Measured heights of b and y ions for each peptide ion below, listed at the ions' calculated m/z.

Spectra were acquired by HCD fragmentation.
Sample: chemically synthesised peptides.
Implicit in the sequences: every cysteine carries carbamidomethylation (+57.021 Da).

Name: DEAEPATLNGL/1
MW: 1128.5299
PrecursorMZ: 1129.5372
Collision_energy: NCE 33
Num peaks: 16
189.1234 3 y2
245.0768 59 b2
303.1663 24 y3
316.1139 58 b3
416.2504 5 y4
445.1565 35 b4
517.2980 13 y5
542.2093 4 b5
588.3351 1 y6
613.2464 9 b6
685.3879 100 y7
714.2941 16 b7
814.4305 2 y8
827.3781 10 b8
941.4211 2 b9
998.4425 2 b10

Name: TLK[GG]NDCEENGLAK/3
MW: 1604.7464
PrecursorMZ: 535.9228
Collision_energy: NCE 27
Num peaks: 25
147.1128 10 y1
215.1390 29 b2
218.1499 15 y2
331.2340 2 y3
343.6770 7 b5(2+)
388.2554 12 y4
423.6924 1 b6(2+)
457.2769 13 b3
460.7108 7 y8(2+)
488.2137 2 b7(2+)
502.2984 22 y5
518.2242 3 y9(2+)
571.3198 3 b4
575.2457 2 y10(2+)
631.3409 39 y6
638.2672 1 b10(2+)
686.3468 9 b5
696.3146 100 y11(2+)
752.8566 8 y12(2+)
760.3835 36 y7
846.3774 5 b6
920.4142 11 y8
975.4200 3 b7
1035.4412 7 y9
1149.4841 5 y10

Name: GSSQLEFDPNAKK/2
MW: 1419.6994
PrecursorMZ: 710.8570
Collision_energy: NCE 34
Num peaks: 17
145.0608 12 b2
147.1128 7 y1
232.0928 1 b3
275.2078 11 y2
346.2449 8 y3
360.1514 10 b4
460.2878 4 y4
473.2354 6 b5
531.2849 2 y9(2+)
557.3406 100 y5
602.2780 2 b6
638.8303 3 y11(2+)
672.3675 12 y6
819.4359 21 y7
948.4785 33 y8
1061.5626 24 y9
1189.6212 1 y10

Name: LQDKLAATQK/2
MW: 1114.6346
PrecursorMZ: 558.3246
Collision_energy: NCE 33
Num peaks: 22
147.1128 38 y1
242.1499 55 b2
275.1714 18 y2
357.1768 19 b3
370.7187 1 b7(2+)
376.2191 33 y3
380.2398 5 y7(2+)
421.2425 3 b8(2+)
437.7533 9 y8(2+)
447.2562 33 y4
485.2718 16 b4
501.7826 23 y9(2+)
518.2933 62 y5
598.3559 19 b5
631.3774 58 y6
669.3930 14 b6
740.4301 13 b7
759.4723 32 y7
841.4778 9 b8
874.4993 100 y8
969.5364 4 b9
1002.5579 9 y9

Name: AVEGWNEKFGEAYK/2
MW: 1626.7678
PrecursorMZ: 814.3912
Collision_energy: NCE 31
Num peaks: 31
147.1128 56 y1
171.1128 94 b2
300.1554 15 b3
310.1761 61 y2
357.1768 18 b4
381.2133 43 y3
510.2558 8 y4
543.2562 23 b5
567.2773 43 y5
624.2882 4 b11(2+)
636.3064 21 y10(2+)
657.2991 7 b6
659.8068 4 b12(2+)
664.8171 76 y11(2+)
714.3457 56 y6
729.3384 100 y12(2+)
741.3384 4 b13(2+)
778.8726 19 y13(2+)
786.3417 12 b7
842.4407 39 y7
914.4366 4 b8
971.4833 28 y8
1061.5051 8 b9
1085.5262 66 y9
1118.5265 3 b10
1247.5691 10 b11
1271.6055 14 y10
1318.6062 11 b12
1328.6270 35 y11
1457.6696 25 y12
1481.6696 5 b13

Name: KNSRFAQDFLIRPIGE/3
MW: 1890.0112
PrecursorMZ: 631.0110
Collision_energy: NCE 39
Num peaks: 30
148.0604 23 y1
205.0819 20 y2
243.1452 2 b2
243.6428 1 b4(2+)
318.1660 4 y3
352.6956 6 b6(2+)
415.2187 37 y4
416.7249 4 b7(2+)
474.2383 31 b8(2+)
486.2783 6 b4
547.7725 8 b9(2+)
571.3198 41 y5
604.3146 4 b10(2+)
633.3467 6 b5
660.8566 4 b11(2+)
684.4039 100 y6
738.9072 2 b12(2+)
781.4279 4 y13(2+)
787.4335 4 b13(2+)
797.4880 73 y7
824.9439 22 y14(2+)
832.4424 8 b7
881.9654 57 y15(2+)
944.5564 47 y8
947.4694 33 b8
1059.5834 21 y9
1094.5377 5 b9
1187.6418 5 y10
1258.6790 3 y11
1405.7474 2 y12